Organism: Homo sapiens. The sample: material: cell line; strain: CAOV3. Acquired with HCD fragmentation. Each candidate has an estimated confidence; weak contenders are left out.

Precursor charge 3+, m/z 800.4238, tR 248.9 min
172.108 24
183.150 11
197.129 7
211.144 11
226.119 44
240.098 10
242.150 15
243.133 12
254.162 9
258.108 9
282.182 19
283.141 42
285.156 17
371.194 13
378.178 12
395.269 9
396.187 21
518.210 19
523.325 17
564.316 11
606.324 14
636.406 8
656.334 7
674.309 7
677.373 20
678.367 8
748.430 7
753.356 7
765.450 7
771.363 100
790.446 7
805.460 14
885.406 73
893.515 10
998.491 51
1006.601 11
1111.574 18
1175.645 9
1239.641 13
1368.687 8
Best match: (+42.01)-AGPQPLALQLEQLLNPRPSEAD (99%)
Mods: acetylation on the N-terminus; Formula: C105H171N29O35; Calculated monoisotopic mass: 2398.2492 Da; Matched intensity: 78%; Bonds covered: 11 of 21; Organism: Homo sapiens; Measured neutral mass: 2398.250 Da; Stretches of unproven order: A1-Q4, P5-L6, A7-L8, Q9-L10, P18-D22
Assigned peaks:
* 518.210 = y5
* 674.309 = y6
* 771.363 = y7
* 885.406 = y8
* 998.491 = y9
* 1111.574 = y10
* 1239.641 = y11
* 1368.687 = y12
* 396.187 = b4
* 606.324 = b6
* 790.446 = b8
* 753.356 = y7-H2O
* 378.178 = b4-H2O
* 183.150 = PL-CO internal
* 211.144 = PL internal
* 226.119 = PQ internal
* 240.098 = EQ-H2O internal
* 242.150 = LQ internal
* 243.133 = LE internal
* 254.162 = PR internal
* 258.108 = EQ internal
* 282.182 = PLA internal
* 283.141 = GPQ internal
* 371.194 = QLE internal
* 523.325 = PLALQ internal
* 636.406 = PLALQL internal